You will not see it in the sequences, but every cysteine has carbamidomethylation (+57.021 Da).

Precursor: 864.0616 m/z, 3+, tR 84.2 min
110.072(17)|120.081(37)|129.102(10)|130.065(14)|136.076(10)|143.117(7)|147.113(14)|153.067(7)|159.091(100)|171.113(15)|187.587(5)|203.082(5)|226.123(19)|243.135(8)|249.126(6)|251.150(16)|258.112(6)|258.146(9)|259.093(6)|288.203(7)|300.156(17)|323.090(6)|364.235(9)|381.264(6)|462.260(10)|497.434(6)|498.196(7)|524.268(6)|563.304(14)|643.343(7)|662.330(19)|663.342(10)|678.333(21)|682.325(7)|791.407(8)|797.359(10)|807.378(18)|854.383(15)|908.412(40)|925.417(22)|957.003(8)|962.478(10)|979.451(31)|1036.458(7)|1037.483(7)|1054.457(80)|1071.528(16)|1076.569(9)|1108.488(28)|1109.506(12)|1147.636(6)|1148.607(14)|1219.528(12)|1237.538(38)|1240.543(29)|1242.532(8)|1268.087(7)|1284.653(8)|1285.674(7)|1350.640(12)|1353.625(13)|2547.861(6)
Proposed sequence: LHICASDGAEWLEEATEDTSVEK (0.99)
Modified residues: only the fixed ones; Monoisotopic mass: 2589.1541 Da; Precursor error: +3.4 ppm; Intensity explained: 64%; Backbone bonds with an ion: 18 of 22; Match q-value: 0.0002; Measured neutral mass: 2589.163 Da; Stretches of unproven order: L1-H2, A5-S6, S20-E22
Peak annotations: y1 = 147.113; y4 = 462.260; y5 = 563.304; y6 = 678.333; y7 = 807.378; y8 = 908.412; y9 = 979.451; y10 = 1108.488; y11 = 1237.538; y12 = 1350.640; b2 = 251.150; b3 = 364.235; b4 = 524.268; b6 = 682.325; b7 = 797.359; b8 = 854.383; b9 = 925.417; b10 = 1054.457; b11 = 1240.543; b12 = 1353.625; y1-H2O = 129.102; y2-H2O = 258.146; y11-H2O = 1219.528; b10-H2O = 1036.458; int LE = 243.135; int EE = 259.093; immonium H = 110.072; immonium W = 159.091

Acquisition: This sample is of Homo sapiens origin. Experimental condition: material: hemodialysis membrane eluate; clinical group: end stage renal disease; treatment: hemodialysis; extract: chaotropic buffer elution; time: day 9; method: Orbitrap Exploris 480 with FAIMS. Protease: trypsin. How were the ions fragmented? By HCD.